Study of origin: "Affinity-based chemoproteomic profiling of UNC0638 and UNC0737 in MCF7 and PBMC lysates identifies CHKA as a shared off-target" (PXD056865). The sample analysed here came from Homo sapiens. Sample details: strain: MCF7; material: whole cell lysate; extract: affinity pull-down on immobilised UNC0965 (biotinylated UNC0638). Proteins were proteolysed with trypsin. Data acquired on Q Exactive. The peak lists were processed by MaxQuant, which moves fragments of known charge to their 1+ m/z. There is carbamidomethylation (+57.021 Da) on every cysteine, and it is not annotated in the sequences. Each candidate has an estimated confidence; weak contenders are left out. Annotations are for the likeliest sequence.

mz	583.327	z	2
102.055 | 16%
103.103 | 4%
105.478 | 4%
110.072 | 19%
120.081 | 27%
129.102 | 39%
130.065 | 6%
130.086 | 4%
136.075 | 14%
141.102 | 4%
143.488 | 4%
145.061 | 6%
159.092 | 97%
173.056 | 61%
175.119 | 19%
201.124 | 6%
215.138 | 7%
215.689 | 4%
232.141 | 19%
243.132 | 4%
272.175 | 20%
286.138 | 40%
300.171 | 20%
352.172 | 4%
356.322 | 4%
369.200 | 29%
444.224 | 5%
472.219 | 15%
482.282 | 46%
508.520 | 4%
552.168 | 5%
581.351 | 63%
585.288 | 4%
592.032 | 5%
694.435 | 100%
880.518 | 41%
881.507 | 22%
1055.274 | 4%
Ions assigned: 175.119 is y1 +R, 232.141 is y2 +G, 369.200 is y3 +H, 482.282 is y4 +I, 581.351 is y5 +V, 694.435 is y6 +L, 880.518 is y7 +W, 173.056 is b1 +[+43.0058]-E, 286.138 is b2 +L, 472.219 is b3 +W, 352.172 is y3-NH3, 145.061 is a1, 444.224 is a3, 272.175 is int LW-CO, 300.171 is int LW, 102.055 is imm(E), 110.072 is imm(H), 159.092 is imm(W)
First choice: [+43.0058]-ELWLVIHGR - 0.90
Mods: carbamylation on the N-terminus; Chemical formula: C54H84N16O13; Share of listed intensity explained: 78%; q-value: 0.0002; Protein: Cytochrome b5 type B (CYB5B, O43169); Residues: 40-48; Protein's organism: Homo sapiens; Neutral mass: 1164.639 Da; Order not fixed by the main ion series: none